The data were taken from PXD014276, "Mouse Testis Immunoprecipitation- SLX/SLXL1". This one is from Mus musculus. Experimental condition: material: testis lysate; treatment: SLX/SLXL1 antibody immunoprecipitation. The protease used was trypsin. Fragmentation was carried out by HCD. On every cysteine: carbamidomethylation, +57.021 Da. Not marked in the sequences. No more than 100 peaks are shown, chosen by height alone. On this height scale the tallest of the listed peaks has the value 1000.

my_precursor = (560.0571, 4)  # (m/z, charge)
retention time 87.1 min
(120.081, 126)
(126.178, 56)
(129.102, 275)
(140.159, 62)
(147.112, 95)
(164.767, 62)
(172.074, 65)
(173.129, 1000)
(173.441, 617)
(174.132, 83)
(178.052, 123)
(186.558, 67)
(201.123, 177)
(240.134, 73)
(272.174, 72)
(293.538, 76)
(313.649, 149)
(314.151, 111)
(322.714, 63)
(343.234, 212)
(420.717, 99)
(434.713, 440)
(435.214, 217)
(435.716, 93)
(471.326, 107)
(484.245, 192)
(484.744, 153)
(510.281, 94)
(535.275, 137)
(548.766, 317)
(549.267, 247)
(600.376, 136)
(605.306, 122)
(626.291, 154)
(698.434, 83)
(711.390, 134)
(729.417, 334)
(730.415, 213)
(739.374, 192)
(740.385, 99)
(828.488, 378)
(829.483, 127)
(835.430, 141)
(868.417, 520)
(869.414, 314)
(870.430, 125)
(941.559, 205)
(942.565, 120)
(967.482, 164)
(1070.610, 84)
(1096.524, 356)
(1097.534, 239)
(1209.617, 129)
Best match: SLPQREDLEVELVEEKPVK
ID confidence: almost certain
PTMs: none; Formula: C98H165N25O34; Monoisotopic mass: 2236.1951 Da; Precursor error: +1.9 ppm; Cleavages seen: 10 of 18; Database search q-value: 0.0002; Source protein: F-actin-uncapping protein LRRC16A (Carmil1, Q6EDY6); Protein positions: 878-896; Taxon: Mus musculus; Measured neutral mass: 2236.199 Da
Ion assignments: 129.102 = y1-H2O; 147.112 = y1; 173.129 = a2; 174.132 = a2 M+1; 201.123 = b2; 343.234 = y3; 471.326 = y4; 600.376 = y5; 626.291 = PQRED internal; 711.390 = b6; 729.417 = y6; 730.415 = y6 M+1; 739.374 = PQREDL internal; 828.488 = y7; 941.559 = y8; 942.565 = y8 M+1; 1070.610 = y9